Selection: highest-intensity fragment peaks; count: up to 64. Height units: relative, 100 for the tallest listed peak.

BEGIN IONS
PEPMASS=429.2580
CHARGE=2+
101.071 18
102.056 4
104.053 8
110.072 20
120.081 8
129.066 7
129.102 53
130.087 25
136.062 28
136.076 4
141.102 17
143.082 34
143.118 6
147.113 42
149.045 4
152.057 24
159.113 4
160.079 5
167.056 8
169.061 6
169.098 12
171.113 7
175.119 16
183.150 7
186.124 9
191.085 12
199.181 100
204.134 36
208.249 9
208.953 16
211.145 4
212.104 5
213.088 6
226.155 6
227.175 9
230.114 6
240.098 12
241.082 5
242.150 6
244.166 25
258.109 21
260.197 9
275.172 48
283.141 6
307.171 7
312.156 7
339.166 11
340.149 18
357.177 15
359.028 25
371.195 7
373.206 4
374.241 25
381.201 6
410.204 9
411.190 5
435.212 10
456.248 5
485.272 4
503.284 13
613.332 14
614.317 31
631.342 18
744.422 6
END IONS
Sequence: LIQEVAGK
Match probability: 99%
Not ruled out: -
Modifications: none
Calculated monoisotopic mass: 856.5018 Da
Matched intensity: 52%
Cleavages seen: 7 of 7
Protein: Heat shock protein 60 (hsp60, Q1K566)
Protein positions: 96-103
Protein's organism: Neurospora crassa
Neutral mass: 856.501 Da
Ions assigned: immonium Q = 101.07 | immonium E = 102.06 | y1-18 = 129.10 | y1-17 = 130.09 | y1 = 147.11 | y2-18 = 186.12 | a2 = 199.18 | y2 = 204.13 | b2 = 227.18 | y3 = 275.17 | y6-18^2 = 307.17 | internal-QEV-18 = 339.17 | internal-QEV = 357.18 | internal-IQE = 371.20 | y4 = 374.24 | y5-18 = 485.27 | y5 = 503.28 | y6-18 = 613.33 | y6-17 = 614.32 | y6 = 631.34 | y7 = 744.42

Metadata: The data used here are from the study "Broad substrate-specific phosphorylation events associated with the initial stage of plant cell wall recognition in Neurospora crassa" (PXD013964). The sample analysed here came from Neurospora crassa. Sample details: strain: FGSC 2489; genotype: wild type; medium: Vogel's salts, pre-grown on 2% sucrose; treatment: D-xylose; dose: 2 mM; time: 2 minute; extract: IMAC phosphopeptide enrichment. The protein sample was treated with trypsin for digestion. Measurements were performed with Q Exactive as the instrument.